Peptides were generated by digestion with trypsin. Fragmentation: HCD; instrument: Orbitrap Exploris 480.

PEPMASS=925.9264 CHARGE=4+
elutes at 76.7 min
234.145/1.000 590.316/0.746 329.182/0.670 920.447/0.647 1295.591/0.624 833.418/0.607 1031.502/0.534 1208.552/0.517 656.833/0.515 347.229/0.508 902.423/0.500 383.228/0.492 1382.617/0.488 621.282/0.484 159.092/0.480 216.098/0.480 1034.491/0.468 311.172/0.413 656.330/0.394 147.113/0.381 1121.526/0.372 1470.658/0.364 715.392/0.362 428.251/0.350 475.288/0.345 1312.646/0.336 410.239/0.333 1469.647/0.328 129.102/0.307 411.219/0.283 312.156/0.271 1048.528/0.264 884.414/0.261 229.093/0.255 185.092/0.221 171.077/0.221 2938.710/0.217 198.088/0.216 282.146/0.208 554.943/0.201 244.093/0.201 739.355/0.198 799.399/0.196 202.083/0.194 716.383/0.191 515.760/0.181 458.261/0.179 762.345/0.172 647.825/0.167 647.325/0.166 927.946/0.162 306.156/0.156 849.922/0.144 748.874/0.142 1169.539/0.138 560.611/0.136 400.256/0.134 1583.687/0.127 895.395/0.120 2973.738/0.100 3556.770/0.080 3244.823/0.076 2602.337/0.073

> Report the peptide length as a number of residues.
36 amino acid residues.

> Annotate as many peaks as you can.
y(1) +K: 147.113
y(2) +S: 234.145
y(3) +L: 347.229
y(4) +Q: 475.288
y(5) +D: 590.316
y(7) +GW: 833.418
y(8) +S: 920.447
y(9) +N: 1034.491
y(10) +S: 1121.526
y(11) +S: 1208.552
y(12) +S: 1295.591
y(13) +S: 1382.617
y(14) +S: 1469.647
y(15) +N: 1583.687
b(2) +QS: 216.098
b(3) +L: 329.182
b(4) +V: 428.251
b(10): 1048.528
y(1)-H2O: 129.102
y(4)-NH3: 458.261
b(2)-H2O: 198.088
b(3)-H2O: 311.172
b(3)-NH3: 312.156
b(4)-H2O: 410.239
b(4)-NH3: 411.219
b(7)-H2O: 715.392
b(10)-NH3: 1031.502
b(10)-H2O 2+: 515.760
b(13)-NH3: 1312.646
b(13)-H2O 2+: 656.330
a(4): 400.256
internal-PS: 185.092
internal-SN: 202.083
internal-NN: 229.093
internal-DQ: 244.093
internal-PPS: 282.146
internal-PAH: 306.156
internal-PAHPM(ox)A: 621.282
immonium W: 159.092
b(13)-H2O 2+ isotope: 656.833
y(14) isotope: 1470.658

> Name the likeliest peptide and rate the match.
1. QSLVPAHPM(ox)APPSPSTTSSNNNSSSSSNSGWDQLSK 99%

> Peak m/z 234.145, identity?
Ion: y(2). m/z: 234.145. Corresponds to the last 2 residues (SK), charge 1+.